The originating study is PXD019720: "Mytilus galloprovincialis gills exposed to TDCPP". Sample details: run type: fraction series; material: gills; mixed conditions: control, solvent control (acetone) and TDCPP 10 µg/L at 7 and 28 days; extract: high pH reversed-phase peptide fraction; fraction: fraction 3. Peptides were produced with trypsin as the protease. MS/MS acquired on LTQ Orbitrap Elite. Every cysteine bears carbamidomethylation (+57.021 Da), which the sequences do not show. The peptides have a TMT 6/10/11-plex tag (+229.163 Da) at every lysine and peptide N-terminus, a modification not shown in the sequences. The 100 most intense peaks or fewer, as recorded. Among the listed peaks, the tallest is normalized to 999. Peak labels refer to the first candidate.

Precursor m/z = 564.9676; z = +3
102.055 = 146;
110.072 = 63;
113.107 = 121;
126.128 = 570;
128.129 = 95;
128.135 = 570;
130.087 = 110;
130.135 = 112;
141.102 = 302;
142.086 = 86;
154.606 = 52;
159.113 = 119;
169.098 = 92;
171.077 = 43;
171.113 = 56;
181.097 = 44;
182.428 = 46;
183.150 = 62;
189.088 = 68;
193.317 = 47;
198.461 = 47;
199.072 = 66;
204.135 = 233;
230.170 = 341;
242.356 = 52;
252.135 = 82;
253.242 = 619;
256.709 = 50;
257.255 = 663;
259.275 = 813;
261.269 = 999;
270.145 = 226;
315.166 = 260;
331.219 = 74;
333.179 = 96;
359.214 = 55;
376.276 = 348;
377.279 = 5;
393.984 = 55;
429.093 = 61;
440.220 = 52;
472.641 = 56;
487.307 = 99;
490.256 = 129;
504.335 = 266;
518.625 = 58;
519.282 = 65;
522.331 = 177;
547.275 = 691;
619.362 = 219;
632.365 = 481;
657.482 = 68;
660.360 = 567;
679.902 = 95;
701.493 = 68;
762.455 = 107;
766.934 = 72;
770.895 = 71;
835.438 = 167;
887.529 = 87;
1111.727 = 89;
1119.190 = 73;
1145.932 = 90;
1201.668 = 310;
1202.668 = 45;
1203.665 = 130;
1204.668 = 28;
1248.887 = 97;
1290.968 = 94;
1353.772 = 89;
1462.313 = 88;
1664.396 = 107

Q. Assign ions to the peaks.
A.
547.275,b(3)
126.128,reporter ion
128.135,reporter ion
660.360,b(4)
632.365,a(4)
376.276,y(1)
230.170,intact tag
504.335,y(2)
619.362,y(3)
835.438,y(5)
102.055,imm. E
490.256,b(2)
130.135,reporter ion
487.307,y(2)-NH3
128.129,reporter ion
331.219,a(1)
519.282,a(3)
359.214,b(1)
377.279,y(1) M+1

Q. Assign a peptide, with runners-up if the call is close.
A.
1. EMGLPTSEDQK (99%)